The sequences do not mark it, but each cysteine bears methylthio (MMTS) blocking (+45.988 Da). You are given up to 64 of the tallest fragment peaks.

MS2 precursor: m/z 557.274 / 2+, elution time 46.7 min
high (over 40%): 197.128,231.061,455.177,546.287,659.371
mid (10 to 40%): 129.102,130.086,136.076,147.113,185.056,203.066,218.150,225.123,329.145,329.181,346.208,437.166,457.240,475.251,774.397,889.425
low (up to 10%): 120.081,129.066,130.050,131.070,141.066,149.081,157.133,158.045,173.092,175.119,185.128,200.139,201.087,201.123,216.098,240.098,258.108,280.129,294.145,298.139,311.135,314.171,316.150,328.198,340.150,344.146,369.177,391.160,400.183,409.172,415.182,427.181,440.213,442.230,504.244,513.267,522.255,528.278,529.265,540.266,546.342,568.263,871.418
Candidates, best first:
- ELN[Ammonia-loss]DIAEQAK | 75%
- another sequence or form | 25%
Peak labels: 147.113: y1, 218.150: y2, 346.208: y3, 475.251: y4, 546.287: y5, 659.371: y6, 774.397: y7, 871.418: y8, 340.150: b3, 455.177: b4, 568.263: b5, 129.102: y1-H2O, 130.086: y1-NH3, 200.139: y2-H2O, 201.123: y2-NH3, 328.198: y3-H2O, 329.181: y3-NH3, 457.240: y4-H2O, 528.278: y5-H2O, 529.265: y5-NH3, 225.123: b2-H2O, 437.166: b4-H2O, 427.181: a4, 540.266: a5, 157.133: int. IA-CO, 173.092: int. AE-CO, 185.128: int. IA, 201.087: int. AE, 240.098: int. EQ-H2O, 258.108: int. EQ, 311.135: int. AEQ-H2O, 314.171: int. IAE, 329.145: int. AEQ, 400.183: int. AEQA, 442.230: int. IAEQ

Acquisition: Sample origin: Marchantia polymorpha. Enzymatic digestion was performed using trypsin. How were the spectra acquired? On Orbitrap Exploris 480, using HCD.